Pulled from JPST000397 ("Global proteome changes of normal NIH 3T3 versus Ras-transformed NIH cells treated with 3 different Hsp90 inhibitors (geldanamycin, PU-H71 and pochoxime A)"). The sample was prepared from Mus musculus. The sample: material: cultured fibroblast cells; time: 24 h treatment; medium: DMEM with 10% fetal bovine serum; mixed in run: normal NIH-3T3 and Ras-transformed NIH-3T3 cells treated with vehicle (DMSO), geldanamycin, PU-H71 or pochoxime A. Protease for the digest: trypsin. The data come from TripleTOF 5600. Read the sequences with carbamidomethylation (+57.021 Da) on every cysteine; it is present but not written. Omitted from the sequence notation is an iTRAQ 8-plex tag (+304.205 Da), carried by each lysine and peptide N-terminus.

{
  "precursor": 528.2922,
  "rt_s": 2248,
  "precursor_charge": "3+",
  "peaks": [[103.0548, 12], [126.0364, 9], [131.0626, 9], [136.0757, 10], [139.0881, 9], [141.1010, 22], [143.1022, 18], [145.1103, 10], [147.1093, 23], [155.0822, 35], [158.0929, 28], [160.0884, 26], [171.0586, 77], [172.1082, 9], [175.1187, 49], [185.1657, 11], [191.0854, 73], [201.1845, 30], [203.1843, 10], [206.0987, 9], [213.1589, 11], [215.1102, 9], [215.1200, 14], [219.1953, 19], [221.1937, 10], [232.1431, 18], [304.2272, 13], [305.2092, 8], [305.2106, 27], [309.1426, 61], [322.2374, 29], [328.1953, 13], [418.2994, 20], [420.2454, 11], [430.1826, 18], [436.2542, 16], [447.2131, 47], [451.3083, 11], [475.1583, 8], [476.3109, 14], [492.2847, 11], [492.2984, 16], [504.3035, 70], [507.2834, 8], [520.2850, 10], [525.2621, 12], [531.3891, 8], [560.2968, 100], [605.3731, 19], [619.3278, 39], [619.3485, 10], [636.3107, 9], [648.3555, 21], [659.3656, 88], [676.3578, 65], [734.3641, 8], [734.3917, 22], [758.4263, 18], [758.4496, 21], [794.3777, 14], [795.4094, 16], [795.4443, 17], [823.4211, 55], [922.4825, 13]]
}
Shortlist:
1. DTDTGALLFIGR - 0.90
Mods: only the fixed ones
Precursor error: -7.7 ppm
Intensity explained: 14%
From protein: Pigment epithelium-derived factor (Serpinf1, P97298)
Protein positions: 399-410
Organism: Mus musculus
Observed mass: 1581.855 Da
What each peak is: 175.12 y(1) | 232.14 y(2) | 492.30 y(4) | 605.37 y(5) | 420.25 b(1) | 636.31 b(3) | 794.38 b(5) | 158.09 y(1)-NH3 | 215.11 y(2)-NH3 | 328.20 y(3)-NH3 | 305.21 tag ion